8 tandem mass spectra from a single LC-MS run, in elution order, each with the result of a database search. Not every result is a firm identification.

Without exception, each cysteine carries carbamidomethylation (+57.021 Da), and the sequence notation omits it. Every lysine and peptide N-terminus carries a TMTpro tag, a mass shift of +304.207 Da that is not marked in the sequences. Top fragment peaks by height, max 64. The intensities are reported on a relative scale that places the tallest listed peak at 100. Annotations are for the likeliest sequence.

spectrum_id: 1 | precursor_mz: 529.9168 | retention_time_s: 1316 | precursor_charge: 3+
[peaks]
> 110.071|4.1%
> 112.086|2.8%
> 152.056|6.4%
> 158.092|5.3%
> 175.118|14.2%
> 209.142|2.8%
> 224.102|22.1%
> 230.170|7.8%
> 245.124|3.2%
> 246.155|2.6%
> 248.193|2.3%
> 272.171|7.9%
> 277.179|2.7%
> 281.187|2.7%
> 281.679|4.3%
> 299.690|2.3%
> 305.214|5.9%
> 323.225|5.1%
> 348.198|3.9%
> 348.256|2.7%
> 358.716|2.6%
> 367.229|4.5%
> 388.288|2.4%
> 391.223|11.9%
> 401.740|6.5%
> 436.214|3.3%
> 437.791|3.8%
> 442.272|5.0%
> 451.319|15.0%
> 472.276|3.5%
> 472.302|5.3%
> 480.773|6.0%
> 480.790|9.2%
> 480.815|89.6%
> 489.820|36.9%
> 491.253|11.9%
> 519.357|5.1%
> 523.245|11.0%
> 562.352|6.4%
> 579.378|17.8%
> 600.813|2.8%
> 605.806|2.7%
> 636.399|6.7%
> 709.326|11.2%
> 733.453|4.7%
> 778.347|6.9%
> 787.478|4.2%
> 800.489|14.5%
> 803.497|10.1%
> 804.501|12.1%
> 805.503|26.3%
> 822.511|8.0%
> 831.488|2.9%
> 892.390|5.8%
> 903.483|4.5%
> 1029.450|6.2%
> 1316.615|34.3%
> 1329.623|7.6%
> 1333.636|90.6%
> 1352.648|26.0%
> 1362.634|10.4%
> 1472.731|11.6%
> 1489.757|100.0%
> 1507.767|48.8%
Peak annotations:
| m/z | ion |
|---|---|
| 175.12 | y1 |
| 436.21 | y4 |
| 523.25 | y5 |
| 709.33 | y6 |
| 299.69 | b2(2+) |
| 158.09 | y1-17 |
| 245.12 | y2-17 |
| 778.35 | y7-98 |
| 892.39 | y8-98 |
| 1029.45 | y9-98 |
| 348.20 | b3-17(2+) |
| 391.22 | b4-98(2+) |
| 110.07 | Imm-H |
| 112.09 | Imm-R-17 |
| 305.21 | whole tag |
Ranked matches:
- RHNS[Phospho]WSSSSR (confidence 90%)

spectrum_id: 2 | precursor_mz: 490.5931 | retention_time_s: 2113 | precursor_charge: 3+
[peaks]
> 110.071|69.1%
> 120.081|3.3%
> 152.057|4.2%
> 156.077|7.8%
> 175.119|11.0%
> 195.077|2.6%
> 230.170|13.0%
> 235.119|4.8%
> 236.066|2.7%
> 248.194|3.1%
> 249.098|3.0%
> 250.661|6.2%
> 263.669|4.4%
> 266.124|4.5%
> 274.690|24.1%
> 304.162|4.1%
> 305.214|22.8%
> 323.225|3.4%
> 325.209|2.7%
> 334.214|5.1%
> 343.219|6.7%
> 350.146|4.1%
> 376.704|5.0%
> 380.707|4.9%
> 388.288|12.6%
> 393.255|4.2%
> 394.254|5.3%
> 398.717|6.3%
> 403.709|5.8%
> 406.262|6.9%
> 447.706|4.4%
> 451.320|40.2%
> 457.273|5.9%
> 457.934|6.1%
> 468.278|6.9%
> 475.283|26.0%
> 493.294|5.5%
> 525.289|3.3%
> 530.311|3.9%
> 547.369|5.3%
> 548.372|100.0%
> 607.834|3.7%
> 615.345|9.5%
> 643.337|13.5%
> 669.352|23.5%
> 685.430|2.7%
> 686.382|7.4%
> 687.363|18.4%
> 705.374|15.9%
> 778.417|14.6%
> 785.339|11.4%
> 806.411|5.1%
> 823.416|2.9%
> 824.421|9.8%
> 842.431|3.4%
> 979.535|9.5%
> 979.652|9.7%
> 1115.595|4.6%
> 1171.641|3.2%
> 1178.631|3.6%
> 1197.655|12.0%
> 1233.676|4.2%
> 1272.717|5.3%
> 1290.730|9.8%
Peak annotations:
| m/z | ion |
|---|---|
| 451.32 | y1 |
| 548.37 | y2 |
| 274.69 | y2(2+) |
| 685.43 | y3 |
| 343.22 | y3(2+) |
| 406.26 | b1 |
| 785.34 | b4 |
| 475.28 | b2-98 |
| 687.36 | b4-98 |
| 824.42 | b5-98 |
| 457.93 | precursor-98(3+) |
| 235.12 | int(HP) |
| 350.15 | int(PDH) |
| 110.07 | Imm-H |
| 305.21 | whole tag |
Ranked matches:
- TS[Phospho]PDHPK (confidence 98%)

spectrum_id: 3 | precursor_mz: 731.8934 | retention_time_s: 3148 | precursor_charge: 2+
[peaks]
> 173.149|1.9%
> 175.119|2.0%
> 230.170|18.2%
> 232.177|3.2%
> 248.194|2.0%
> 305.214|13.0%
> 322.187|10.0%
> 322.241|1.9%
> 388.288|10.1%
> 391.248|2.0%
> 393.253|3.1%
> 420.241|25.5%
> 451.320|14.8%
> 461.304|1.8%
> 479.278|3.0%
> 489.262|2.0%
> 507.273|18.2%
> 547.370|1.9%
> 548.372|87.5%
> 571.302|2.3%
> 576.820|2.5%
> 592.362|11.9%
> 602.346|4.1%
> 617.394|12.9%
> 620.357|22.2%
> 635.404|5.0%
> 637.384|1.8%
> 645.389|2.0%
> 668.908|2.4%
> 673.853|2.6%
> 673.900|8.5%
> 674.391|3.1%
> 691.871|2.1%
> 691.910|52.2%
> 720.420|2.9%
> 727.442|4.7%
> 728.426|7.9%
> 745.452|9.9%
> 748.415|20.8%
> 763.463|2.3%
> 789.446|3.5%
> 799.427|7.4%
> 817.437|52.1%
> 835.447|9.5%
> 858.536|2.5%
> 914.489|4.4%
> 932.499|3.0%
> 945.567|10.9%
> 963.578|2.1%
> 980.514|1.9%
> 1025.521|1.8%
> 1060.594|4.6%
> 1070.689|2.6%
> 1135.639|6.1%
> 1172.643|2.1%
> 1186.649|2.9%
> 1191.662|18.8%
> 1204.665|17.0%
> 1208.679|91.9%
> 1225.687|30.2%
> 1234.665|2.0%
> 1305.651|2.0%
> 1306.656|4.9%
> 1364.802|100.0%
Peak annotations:
| m/z | ion |
|---|---|
| 451.32 | y1 |
| 548.37 | y2 |
| 420.24 | b1 |
| 507.27 | b2 |
| 620.36 | b3 |
| 748.42 | b4 |
| 617.39 | y3-98 |
| 745.45 | y4-98 |
| 858.54 | y5-98 |
| 945.57 | y6-98 |
| 489.26 | b2-18 |
| 602.35 | b3-18 |
| 817.44 | b5-98 |
| 914.49 | b6-98 |
| 479.28 | a2 |
| 592.36 | a3 |
| 720.42 | a4 |
| 305.21 | whole tag |
Ranked matches:
- DSIQS[Phospho]PK (confidence 99%)

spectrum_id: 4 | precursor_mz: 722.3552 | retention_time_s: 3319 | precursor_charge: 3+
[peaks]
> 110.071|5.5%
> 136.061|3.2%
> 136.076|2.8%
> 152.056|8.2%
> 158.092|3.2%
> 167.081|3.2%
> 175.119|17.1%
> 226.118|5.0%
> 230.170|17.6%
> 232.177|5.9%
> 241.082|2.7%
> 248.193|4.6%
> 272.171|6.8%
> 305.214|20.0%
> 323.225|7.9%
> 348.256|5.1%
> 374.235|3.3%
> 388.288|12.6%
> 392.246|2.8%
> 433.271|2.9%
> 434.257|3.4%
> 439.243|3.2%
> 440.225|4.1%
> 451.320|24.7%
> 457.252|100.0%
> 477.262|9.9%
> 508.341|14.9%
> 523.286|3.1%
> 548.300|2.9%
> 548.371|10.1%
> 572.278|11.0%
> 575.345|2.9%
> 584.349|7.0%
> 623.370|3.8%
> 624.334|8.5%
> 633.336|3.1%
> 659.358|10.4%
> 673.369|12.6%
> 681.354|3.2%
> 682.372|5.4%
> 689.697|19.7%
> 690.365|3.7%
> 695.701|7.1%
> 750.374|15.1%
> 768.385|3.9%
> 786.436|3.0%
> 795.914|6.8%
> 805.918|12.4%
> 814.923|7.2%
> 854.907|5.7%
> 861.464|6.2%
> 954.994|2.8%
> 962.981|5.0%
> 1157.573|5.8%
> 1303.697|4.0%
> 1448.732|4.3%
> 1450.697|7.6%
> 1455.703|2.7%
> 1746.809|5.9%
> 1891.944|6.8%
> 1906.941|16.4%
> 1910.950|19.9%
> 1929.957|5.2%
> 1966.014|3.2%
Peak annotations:
| m/z | ion |
|---|---|
| 175.12 | y1 |
| 457.25 | y4 |
| 572.28 | y5 |
| 659.36 | y9(2+) |
| 477.26 | b2 |
| 624.33 | b3 |
| 681.35 | b4 |
| 854.91 | b10(2+) |
| 158.09 | y1-17 |
| 439.24 | y4-18 |
| 440.23 | y4-17 |
| 795.91 | y12-98(2+) |
| 750.37 | b5-98 |
| 805.92 | b10-98(2+) |
| 689.70 | precursor-98(3+) |
| 226.12 | int(PQ) |
| 861.46 | int(PKTDD) |
| 305.21 | whole tag |
Ranked matches:
- GDFGS[Phospho]PKTDDPQGR (confidence 95%)

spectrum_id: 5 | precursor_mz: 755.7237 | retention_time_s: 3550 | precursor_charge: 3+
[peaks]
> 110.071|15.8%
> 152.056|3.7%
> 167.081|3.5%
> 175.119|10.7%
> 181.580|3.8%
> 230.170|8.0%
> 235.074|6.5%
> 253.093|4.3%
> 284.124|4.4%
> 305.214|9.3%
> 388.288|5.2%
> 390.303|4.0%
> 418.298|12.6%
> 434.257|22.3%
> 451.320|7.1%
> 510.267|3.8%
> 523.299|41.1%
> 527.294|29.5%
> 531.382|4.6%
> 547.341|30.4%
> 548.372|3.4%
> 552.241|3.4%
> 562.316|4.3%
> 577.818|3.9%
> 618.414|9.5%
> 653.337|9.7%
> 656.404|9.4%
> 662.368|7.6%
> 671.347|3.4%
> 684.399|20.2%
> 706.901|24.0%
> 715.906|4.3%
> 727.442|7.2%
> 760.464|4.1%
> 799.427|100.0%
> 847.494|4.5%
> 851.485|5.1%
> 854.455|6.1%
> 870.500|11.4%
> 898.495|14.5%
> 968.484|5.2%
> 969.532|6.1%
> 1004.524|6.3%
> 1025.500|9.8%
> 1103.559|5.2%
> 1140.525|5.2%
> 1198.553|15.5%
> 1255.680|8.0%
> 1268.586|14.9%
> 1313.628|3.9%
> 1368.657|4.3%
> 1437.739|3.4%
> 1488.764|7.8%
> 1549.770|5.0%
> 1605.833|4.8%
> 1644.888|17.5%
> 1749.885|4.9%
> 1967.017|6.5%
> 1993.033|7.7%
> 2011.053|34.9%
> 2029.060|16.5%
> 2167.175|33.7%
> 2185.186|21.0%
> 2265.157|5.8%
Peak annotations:
| m/z | ion |
|---|---|
| 175.12 | y1 |
| 523.30 | y5 |
| 418.30 | b1 |
| 531.38 | b2 |
| 618.41 | b3 |
| 1549.77 | y16-98 |
| 1749.89 | y18-98 |
| 1644.89 | b14-98 |
| 390.30 | a1 |
| 2265.16 | precursor |
| 305.21 | whole tag |
Ranked matches:
- IISPGSSTPSSTRS[Phospho]PPPGR (confidence 70%)
- something unlisted (confidence 30%)

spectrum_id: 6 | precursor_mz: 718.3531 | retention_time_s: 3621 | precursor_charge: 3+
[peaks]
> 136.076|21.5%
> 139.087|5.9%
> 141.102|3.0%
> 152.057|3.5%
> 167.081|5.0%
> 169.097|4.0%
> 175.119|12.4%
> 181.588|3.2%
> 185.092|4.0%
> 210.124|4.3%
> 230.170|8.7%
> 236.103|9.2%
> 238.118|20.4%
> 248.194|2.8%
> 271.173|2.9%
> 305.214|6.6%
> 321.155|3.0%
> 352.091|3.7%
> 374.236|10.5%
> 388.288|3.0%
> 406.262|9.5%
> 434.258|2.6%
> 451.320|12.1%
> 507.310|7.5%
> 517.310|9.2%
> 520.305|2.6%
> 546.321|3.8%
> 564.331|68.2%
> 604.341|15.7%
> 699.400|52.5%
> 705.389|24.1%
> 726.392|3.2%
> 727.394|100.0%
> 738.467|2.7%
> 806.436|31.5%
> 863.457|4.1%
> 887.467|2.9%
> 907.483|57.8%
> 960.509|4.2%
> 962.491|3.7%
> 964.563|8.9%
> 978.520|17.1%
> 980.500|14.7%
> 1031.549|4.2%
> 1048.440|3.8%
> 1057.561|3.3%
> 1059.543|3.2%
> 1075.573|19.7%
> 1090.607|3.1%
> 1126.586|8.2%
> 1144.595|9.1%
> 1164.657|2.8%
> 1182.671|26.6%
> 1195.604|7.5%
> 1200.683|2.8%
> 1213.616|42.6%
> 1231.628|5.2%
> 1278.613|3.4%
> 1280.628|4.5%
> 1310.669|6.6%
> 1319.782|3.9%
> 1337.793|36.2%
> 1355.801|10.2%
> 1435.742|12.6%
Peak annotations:
| m/z | ion |
|---|---|
| 175.12 | y1 |
| 517.31 | y5 |
| 604.34 | y6 |
| 705.39 | y7 |
| 806.44 | y8 |
| 907.48 | y9 |
| 978.52 | y10 |
| 1075.57 | y11 |
| 406.26 | b1 |
| 507.31 | b2 |
| 564.33 | b3 |
| 727.39 | b4 |
| 271.17 | y2-17 |
| 960.51 | y10-18 |
| 1057.56 | y11-18 |
| 1144.60 | y12-98 |
| 1231.63 | y13-98 |
| 546.32 | b3-18 |
| 980.50 | b7-98 |
| 699.40 | a4 |
| 141.10 | int(PA-28) |
| 167.08 | int(PS-18) |
| 169.10 | int(PA) |
| 185.09 | int(PS) |
| 352.09 | int(PSS[Phospho]) |
| 136.08 | Imm-Y |
| 305.21 | whole tag |
Ranked matches:
- TTGYPSS[Phospho]PATTTSGTALR (confidence 85%)
- TTGYPS[Phospho]SPATTTSGTALR (confidence 10%)

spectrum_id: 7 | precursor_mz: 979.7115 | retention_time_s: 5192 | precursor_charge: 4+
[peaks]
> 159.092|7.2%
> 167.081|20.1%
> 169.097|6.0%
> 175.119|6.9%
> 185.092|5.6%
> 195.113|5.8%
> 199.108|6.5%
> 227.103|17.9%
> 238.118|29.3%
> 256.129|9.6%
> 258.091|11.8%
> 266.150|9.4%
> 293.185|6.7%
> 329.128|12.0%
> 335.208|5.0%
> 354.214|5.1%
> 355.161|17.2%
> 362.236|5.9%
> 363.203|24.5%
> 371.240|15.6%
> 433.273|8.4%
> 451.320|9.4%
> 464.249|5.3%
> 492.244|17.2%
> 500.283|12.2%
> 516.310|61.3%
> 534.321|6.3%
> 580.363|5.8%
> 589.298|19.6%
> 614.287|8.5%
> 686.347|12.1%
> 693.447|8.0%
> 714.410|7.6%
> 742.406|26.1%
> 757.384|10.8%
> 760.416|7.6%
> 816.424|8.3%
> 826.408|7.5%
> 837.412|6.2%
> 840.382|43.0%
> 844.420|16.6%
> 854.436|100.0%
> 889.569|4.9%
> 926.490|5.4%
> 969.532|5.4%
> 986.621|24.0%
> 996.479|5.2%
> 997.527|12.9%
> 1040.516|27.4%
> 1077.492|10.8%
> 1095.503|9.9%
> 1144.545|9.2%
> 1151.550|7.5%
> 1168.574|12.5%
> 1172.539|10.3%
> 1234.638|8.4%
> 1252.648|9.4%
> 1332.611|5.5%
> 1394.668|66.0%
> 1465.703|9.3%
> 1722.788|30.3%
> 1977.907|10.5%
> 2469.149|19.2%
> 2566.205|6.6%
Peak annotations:
| m/z | ion |
|---|---|
| 175.12 | y1 |
| 371.24 | y3 |
| 500.28 | y4 |
| 686.35 | y6 |
| 757.38 | y7 |
| 854.44 | y8 |
| 1040.52 | y9 |
| 1168.57 | y10 |
| 1394.67 | y12 |
| 1465.70 | y13 |
| 1722.79 | y15 |
| 1977.91 | y18 |
| 2469.15 | y23 |
| 2566.21 | y24 |
| 362.24 | b1 |
| 433.27 | b2 |
| 614.29 | b3 |
| 840.38 | b5 |
| 1095.50 | b8 |
| 354.21 | y3-17 |
| 837.41 | y8-17 |
| 1151.55 | y10-17 |
| 516.31 | b3-98 |
| 742.41 | b5-98 |
| 926.49 | b7-98 |
| 997.53 | b8-98 |
| 1077.49 | b8-18 |
| 1252.65 | b11-98 |
| 1332.61 | b11-18 |
| 167.08 | int(PS-18) |
| 169.10 | int(AP) |
| 185.09 | int(PS) |
| 195.11 | int(PP) |
| 199.11 | int(PE-28) |
| 227.10 | int(PE) |
| 238.12 | int(PSA-18) |
| 256.13 | int(PSA) |
| 258.09 | int(PC) |
| 266.15 | int(APP) |
| 329.13 | int(APC) |
| 355.16 | int(PEQ) |
| 363.20 | int(APPP) |
| 492.24 | int(PPAPE) |
| 589.30 | int(PPPAPE) |
| 159.09 | Imm-W |
Ranked matches:
- GAT[Phospho]PEPSAPSAPPPAPEPSAPCAPEQWPAGEEPVR (confidence 99%)

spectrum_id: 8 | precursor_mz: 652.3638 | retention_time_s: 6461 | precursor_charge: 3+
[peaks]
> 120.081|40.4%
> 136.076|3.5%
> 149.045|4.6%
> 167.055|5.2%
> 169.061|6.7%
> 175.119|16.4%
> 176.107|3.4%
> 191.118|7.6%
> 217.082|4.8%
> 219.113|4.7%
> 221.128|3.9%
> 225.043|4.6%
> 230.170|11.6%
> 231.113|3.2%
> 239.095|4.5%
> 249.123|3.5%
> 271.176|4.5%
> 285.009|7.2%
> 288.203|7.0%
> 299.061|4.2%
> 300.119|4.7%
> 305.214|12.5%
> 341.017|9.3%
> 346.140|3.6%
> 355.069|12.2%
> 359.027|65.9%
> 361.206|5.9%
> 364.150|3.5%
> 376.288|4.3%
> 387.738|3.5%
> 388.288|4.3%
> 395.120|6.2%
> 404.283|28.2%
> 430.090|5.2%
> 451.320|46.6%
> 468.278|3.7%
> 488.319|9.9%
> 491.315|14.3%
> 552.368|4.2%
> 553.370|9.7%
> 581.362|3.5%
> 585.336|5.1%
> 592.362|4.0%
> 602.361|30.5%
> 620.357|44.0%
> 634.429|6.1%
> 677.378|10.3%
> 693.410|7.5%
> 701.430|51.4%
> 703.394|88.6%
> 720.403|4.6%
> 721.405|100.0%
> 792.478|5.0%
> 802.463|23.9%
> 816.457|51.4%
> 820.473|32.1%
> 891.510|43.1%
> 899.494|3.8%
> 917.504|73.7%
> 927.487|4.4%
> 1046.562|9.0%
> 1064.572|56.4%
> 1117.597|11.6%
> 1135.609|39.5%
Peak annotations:
| m/z | ion |
|---|---|
| 175.12 | y1 |
| 288.20 | y2 |
| 488.32 | y4 |
| 602.36 | y5 |
| 701.43 | y6 |
| 816.46 | y7 |
| 917.50 | y8 |
| 1064.57 | y9 |
| 1135.61 | y10 |
| 404.28 | b1 |
| 491.32 | b2 |
| 620.36 | b3 |
| 721.41 | b4 |
| 820.47 | b5 |
| 891.51 | b6 |
| 271.18 | y2-17 |
| 585.34 | y5-17 |
| 899.49 | y8-18 |
| 1046.56 | y9-18 |
| 1117.60 | y10-18 |
| 703.39 | b4-18 |
| 802.46 | b5-18 |
| 376.29 | a1 |
| 592.36 | a3 |
| 693.41 | a4 |
| 792.48 | a5 |
| 191.12 | int(AF-28) |
| 217.08 | int(SE) |
| 219.11 | int(AF) |
| 221.13 | int(FT-28) |
| 231.11 | int(FT-18) |
| 249.12 | int(FT) |
| 346.14 | int(FTD-18) |
| 364.15 | int(FTD) |
| 120.08 | Imm-F |
| 305.21 | whole tag |
Ranked matches:
- VSETVAFTDVNSILR (confidence 99%)

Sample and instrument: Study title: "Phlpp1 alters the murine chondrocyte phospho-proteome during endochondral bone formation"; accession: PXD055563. Derived from Mus musculus. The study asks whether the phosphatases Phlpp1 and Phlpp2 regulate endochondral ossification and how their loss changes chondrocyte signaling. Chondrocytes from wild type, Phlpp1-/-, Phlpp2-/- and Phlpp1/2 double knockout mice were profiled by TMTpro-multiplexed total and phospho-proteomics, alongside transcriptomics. The sample: material: chondrocytes; extract: phosphopeptide enriched (Fe-NTA); fraction: 05. Digestion: trypsin. Data acquired on Orbitrap Fusion Lumos.